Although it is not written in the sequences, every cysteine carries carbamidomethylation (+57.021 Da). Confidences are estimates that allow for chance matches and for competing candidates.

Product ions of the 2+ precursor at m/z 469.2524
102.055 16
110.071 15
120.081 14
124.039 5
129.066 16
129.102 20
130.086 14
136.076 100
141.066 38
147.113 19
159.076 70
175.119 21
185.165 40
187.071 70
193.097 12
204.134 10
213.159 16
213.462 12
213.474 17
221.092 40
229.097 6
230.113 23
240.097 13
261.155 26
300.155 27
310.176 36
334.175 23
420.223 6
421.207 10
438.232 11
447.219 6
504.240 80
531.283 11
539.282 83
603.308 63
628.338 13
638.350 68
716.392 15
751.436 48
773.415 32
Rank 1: GELVTQYK
Reliability: 0.99
PTMs: none
Formula: C42H68N10O14
Calculated mass: 936.4916 Da
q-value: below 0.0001
Protein's organism: Mus musculus
Residues whose order the peaks leave open: G1-E2
Matched peaks: y1 147.113 | y2 310.176 | y3 438.232 | y4 539.282 | y5 638.350 | y6 751.436 | b2 187.071 | b3 300.155 | y1-H2O 129.102 | y1-NH3 130.086 | y3-H2O 420.223 | y3-NH3 421.207 | a2 159.076 | internal-LV-CO 185.165 | internal-LV 213.159 | internal-TQ 230.113 | E immonium 102.055 | Y immonium 136.076
Another precursor seems to contribute: YGLVGGEGGK/2 at m/z 468.74, with y2 204.134 | b2 221.092 | y3 261.155 | b3 334.175 | y5 447.219 | y6 504.240 | y7 603.308 | y8 716.392 | y9 773.415

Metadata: Taxon: Mus musculus. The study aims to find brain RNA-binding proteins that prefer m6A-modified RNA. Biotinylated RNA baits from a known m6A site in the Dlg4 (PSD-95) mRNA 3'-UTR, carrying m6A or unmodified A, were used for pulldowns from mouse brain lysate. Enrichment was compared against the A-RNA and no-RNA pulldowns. Experimental condition: material: brain lysate; extract: RNA pulldown eluate (biotin elution). enzyme=trypsin. Mass spectrometer: Q Exactive HF.